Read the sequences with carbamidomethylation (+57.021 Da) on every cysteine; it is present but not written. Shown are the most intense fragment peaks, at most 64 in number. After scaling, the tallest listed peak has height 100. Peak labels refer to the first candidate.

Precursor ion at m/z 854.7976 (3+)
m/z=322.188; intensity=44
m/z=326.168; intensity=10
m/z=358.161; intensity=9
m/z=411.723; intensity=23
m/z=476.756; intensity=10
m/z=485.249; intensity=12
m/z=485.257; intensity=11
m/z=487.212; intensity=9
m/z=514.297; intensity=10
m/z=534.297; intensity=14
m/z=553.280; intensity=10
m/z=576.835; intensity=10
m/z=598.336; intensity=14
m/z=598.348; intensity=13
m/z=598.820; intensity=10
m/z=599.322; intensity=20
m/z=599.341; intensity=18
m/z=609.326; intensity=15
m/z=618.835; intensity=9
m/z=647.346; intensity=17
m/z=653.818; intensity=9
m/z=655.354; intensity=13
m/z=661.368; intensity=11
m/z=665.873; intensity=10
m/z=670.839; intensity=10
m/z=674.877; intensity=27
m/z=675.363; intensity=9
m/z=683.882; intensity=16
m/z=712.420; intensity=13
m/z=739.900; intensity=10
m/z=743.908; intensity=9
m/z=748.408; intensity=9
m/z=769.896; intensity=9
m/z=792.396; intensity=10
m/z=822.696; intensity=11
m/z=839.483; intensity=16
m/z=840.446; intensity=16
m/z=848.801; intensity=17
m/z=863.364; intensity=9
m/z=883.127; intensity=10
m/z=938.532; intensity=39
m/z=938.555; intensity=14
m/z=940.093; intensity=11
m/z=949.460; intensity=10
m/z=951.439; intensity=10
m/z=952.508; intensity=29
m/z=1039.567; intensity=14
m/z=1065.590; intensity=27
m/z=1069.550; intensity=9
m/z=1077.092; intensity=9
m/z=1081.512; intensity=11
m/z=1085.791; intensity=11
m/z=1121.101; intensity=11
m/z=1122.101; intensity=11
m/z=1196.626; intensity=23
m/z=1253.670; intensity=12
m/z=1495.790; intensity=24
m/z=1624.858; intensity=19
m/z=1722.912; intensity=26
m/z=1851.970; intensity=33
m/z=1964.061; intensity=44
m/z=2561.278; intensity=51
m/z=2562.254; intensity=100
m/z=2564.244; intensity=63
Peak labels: y2 at 322.188 | int PID at 326.168 | int IDE at 358.161 | y6-17^2+ at 411.723 | b9^2+ at 476.756 | y3 at 485.249 | y8^2+ at 534.297 | y4 at 598.336 | y9^2+ at 598.820 | b12-17^2+ at 618.835 | y10^2+ at 655.354 | b13-18^2+ at 674.877 | b13-17^2+ at 675.363 | b13^2+ at 683.882 | b14-17^2+ at 739.900 | b14^2+ at 748.408 | y6 at 839.483 | prec-18^3+ at 848.801 | y7 at 938.555 | b9 at 952.508 | b19^2+ at 1039.567 | b10 at 1065.590 | b20^2+ at 1121.101 | y9 at 1196.626 | b12 at 1253.670 | b14 at 1495.790 | b15 at 1624.858 | y14-17 at 1722.912 | b17 at 1851.970
Plausible peptides:
  KALNAPIDELTSLQ(+0.98)EVQILYFR - 99%
Precursor error: -1.2 ppm; Species: Chryseobacterium nematophagum; Order not shown by the fragments: K1-E9, T11-S12, F21-R22

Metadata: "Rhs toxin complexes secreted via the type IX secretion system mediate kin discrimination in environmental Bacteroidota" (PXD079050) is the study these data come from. The sample analysed here came from Chryseobacterium nematophagum. Cleaved with trypsin. Spectrometer: timsTOF HT.